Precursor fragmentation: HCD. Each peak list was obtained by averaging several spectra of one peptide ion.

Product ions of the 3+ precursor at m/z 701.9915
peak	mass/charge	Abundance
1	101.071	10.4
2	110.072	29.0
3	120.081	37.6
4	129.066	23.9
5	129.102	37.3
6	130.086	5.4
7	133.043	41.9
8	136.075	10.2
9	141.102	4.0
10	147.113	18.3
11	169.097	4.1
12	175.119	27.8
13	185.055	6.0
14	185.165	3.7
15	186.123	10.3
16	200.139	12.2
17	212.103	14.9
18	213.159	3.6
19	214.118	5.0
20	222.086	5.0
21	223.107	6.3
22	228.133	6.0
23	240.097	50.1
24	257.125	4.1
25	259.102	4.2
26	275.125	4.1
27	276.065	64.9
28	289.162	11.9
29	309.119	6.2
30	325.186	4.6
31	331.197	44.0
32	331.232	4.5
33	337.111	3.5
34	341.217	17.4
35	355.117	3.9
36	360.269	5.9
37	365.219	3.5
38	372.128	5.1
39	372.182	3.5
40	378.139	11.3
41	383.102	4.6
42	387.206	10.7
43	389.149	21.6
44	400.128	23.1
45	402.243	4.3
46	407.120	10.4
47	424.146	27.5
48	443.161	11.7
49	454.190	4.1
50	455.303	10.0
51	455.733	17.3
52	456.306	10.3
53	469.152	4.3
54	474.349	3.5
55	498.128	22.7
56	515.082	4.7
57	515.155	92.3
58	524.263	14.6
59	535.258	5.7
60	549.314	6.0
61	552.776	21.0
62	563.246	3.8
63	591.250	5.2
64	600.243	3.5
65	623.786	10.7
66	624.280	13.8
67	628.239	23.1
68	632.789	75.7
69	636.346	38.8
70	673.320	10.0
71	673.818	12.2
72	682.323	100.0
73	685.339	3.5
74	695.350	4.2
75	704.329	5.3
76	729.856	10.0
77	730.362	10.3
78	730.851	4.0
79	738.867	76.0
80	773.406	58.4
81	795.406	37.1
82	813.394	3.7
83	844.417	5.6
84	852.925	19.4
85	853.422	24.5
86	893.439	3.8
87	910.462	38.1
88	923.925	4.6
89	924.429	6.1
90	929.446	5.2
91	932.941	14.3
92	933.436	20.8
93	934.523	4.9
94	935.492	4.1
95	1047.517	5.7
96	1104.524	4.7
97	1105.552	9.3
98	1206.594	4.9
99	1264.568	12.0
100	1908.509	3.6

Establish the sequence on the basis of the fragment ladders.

The precursor at m/z 701.9915, charge 3+, has a neutral mass of 2102.953 Da.

y series, read from the C-terminus, beginning at water plus a proton (19.018):
y1 175.119: +156.101 = R
y2 289.162: +114.043 = N
y3 402.243: +113.081 = L/I
y4 549.314: +147.071 = F
y5 636.346: +87.032 = S
y6 773.406: +137.060 = H
y7 910.462: +137.056 = H
y8 1047.517: +137.055 = H
y10 1264.568: +217.051 = tentatively C + N, order unknown
From the end of the y ladder to the whole peptide (MH+): 839.39 = residues left unassigned

b ladder, read from the N-terminal end, beginning with a proton (1.007):
b ion 240.097: +239.090 = residues left unassigned
b ion 400.128: +160.031 = tentatively C + G, order unknown
b ion 515.155: +115.027 = D
b ion 628.239: +113.084 = L/I

From b 628.239, y 1264.568 and the neutral mass: 212.16 = tentatively L/I + V, order unknown

Putting the steps together: <gap 239.090><gap 160.031>DL<gap 212.16><gap 217.051>HHHSFLNR. This is not a full sequence. Any L could be I.

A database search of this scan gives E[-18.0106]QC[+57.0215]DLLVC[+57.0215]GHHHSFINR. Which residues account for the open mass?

239.090 Da is E[-18.0106]Q, whose residues add up to 239.091.
160.031 Da is C[+57.0215], whose residues add up to 160.031.
212.16 Da is LV, whose residues add up to 212.152.
217.051 Da is C[+57.0215]G, whose residues add up to 217.052.
Whole peptide: calculated 2102.953 Da, measured 2102.953.

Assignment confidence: 99%
Fragment ions:
101.07  immonium Q
110.07  immonium H
120.08  immonium F
133.04  immonium C(cam)
175.12  y1
185.17  internal LV-CO
200.14  internal IN-CO
212.10  a2
213.16  internal LV
222.09  b2-H2O
228.13  internal IN
240.10  b2
275.13  internal HH
276.07  internal C[+57.0215]D
289.16  y2
355.12  internal C[+57.0215]GH
372.13  a3
383.10  b3-NH3
387.21  y6^2+
389.15  internal C[+57.0215]DL
400.13  b3
402.24  y3
454.19  internal VC[+57.0215]GH
455.73  y7^2+
498.13  b4-NH3
515.16  b4
524.26  y8^2+
549.31  y4
552.78  y9^2+
600.24  a5
623.79  y10-H2O^2+
624.28  y10-NH3^2+
628.24  b5
632.79  y10^2+
636.35  y5
673.32  y11-H2O^2+
673.82  y11-NH3^2+
682.32  y11^2+
729.86  y12-H2O^2+
730.36  y12-NH3^2+
730.85  y12-NH3^2+ 13C
738.87  y12^2+
773.41  y6
795.41  y13^2+
844.42  y14-NH3^2+
852.93  y14^2+
853.42  y14^2+ 13C
893.44  y7-NH3
910.46  y7
923.93  y15-H2O^2+
924.43  y15-NH3^2+
932.94  y15^2+
933.44  y15^2+ 13C
1047.52  y8
1264.57  y10